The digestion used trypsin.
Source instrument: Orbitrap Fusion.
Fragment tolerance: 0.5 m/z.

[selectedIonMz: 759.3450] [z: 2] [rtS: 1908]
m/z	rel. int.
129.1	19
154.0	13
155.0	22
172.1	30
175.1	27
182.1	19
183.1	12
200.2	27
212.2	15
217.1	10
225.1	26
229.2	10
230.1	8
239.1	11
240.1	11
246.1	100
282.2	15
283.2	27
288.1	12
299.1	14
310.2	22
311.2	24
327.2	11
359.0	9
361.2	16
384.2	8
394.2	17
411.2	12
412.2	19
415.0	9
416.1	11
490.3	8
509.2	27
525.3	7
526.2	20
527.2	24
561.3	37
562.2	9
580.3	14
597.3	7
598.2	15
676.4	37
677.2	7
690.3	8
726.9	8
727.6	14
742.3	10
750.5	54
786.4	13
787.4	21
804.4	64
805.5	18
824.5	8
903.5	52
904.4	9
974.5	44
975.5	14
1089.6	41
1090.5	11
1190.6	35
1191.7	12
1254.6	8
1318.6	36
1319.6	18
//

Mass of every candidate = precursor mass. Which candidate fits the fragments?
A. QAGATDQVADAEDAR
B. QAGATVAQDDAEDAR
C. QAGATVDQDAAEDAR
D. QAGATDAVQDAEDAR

Answer: D

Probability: 0.99
Fragment ions:
m/z 246.1: y_2
m/z 804.4: y_7
m/z 750.5: precursor-H2O++
m/z 903.5: y_8
m/z 974.5: y_9
m/z 1089.6: y_10
m/z 676.4: y_6
m/z 561.3: y_5
m/z 1318.6: y_13
m/z 1190.6: y_11
m/z 172.1: a_2
m/z 175.1: y_1
m/z 200.2: b_2
m/z 311.2: b_4-NH3
m/z 527.2: b_6-NH3
m/z 310.2: b_4-H2O
m/z 526.2: b_6-H2O
m/z 182.1: b_2-H2O
m/z 412.2: b_5-NH3
m/z 1319.6: y_13 13C
m/z 805.5: y_7 13C
m/z 361.2: y_3
m/z 598.2: b_7-NH3
m/z 975.5: y_9 13C
m/z 411.2: b_5-H2O
m/z 1191.7: y_11 13C
m/z 240.1: b_3-NH3
m/z 239.1: b_3-H2O
m/z 1090.5: y_10 13C
m/z 229.2: a_3 or y_2-NH3
m/z 562.2: y_5 13C
m/z 904.4: y_8 13C
m/z 490.3: y_4
m/z 824.5: b_9-H2O
m/z 1254.6: b_13-H2O
m/z 597.3: b_7-H2O
m/z 677.2: y_6 13C